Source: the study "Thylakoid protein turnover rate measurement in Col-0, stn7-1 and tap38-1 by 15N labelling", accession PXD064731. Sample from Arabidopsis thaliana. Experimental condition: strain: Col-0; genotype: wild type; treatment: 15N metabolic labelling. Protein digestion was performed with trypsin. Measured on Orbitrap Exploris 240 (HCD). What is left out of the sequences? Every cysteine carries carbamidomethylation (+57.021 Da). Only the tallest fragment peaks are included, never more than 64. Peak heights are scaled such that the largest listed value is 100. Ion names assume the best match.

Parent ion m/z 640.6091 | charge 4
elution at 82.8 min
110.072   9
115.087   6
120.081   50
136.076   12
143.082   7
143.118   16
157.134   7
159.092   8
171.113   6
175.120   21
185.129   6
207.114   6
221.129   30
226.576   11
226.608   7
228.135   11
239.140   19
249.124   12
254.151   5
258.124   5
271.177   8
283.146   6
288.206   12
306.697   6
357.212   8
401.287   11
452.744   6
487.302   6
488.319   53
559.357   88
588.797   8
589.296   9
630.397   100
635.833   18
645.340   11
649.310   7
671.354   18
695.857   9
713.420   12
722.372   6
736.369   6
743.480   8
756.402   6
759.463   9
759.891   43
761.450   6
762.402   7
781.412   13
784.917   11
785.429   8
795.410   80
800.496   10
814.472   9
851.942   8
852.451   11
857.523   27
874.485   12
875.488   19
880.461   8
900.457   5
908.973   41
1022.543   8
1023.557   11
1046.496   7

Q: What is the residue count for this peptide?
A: It has 26 residues.

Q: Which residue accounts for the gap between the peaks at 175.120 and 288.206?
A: The match is leucine or isoleucine (L/I): gap 113.086, residue mass 113.084.

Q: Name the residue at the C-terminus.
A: R, arginine.

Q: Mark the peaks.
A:
175.12,y1 +R
288.21,y2 +I
401.29,y3 +L
488.32,y4 +S
559.36,y5 +A
630.40,y6 +A
743.48,y7 +L
800.50,y8 +G
857.52,y9 +G
249.12,b2 +TF
588.80,b11^2+
645.34,b12^2+ +L
695.86,b13^2+ +T
759.89,b15^2+ +AG
795.41,b16^2+ +A
851.94,b17^2+ +I
880.46,b18^2+ +G
908.97,b19^2+ +G
271.18,y2-NH3
306.70,y6-H2O^2+
722.37,b14-H2O^2+
221.13,a2
115.09,internal AA-CO
143.08,internal AA
143.12,internal AV-CO
171.11,internal AV
228.14,internal IGG
110.07,H immonium
120.08,F immonium
852.45,b17^2+ 13C

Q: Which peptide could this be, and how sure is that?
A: TFPDHLSAVAHLTAGAIGGLAASLIR, 99%
Apparently also in the isolation window: LAM[Oxidation]VAM[Oxidation]LIFYFEAGQGK/3 at m/z 640.99, with b2 185.13, y6 589.30, b6 649.31, y7 736.37, b9 1022.54, y9 1046.50